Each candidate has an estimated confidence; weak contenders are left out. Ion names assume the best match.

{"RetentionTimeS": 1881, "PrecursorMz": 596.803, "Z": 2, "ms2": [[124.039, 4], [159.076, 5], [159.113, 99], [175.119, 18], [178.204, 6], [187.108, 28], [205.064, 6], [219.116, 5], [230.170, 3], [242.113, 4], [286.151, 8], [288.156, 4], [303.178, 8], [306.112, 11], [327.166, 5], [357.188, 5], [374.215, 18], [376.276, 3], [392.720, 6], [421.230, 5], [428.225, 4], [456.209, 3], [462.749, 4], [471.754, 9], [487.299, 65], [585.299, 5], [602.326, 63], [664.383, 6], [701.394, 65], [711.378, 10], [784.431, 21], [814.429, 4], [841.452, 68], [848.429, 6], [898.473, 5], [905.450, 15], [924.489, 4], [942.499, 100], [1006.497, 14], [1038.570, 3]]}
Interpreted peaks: y1 (175.119), y2 (303.178), y3 (374.215), y4 (487.299), y5 (602.326), y6 (701.394), y7 (848.429), y8 (905.450), y9 (1006.497), b2 (187.108), b3 (288.156), y2-NH3 (286.151), y3-NH3 (357.188), y5-NH3 (585.299), y7-CH4SO (784.431), y8-CH4SO (841.452), y9-CH4SO (942.499), b4-H2O (327.166), a2 (159.113), TG internal (159.076), GM[Oxidation] internal (205.064), TGM[Oxidation] internal (306.112)
Top candidate: SVTGM[Oxidation]VDLAQR (prob. 99%)
PTMs: oxidation on M5
Chemical formula: C48H85N15O18S
Theoretical neutral mass: 1191.5918 Da
Matched intensity: 88%
Order not shown by the fragments: S1-V2

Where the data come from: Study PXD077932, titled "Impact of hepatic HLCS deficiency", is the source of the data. Sample from Mus musculus. Recorded for this sample: run type: fraction series; material: liver; genotype: Hlcs floxed; time: 24 h fasted; tmt mix: eGFP-injected control and iCre-injected Hlcs liver knockout; fraction: 21. Digest: trypsin. Which instrument and fragmentation? Orbitrap Fusion Lumos and HCD.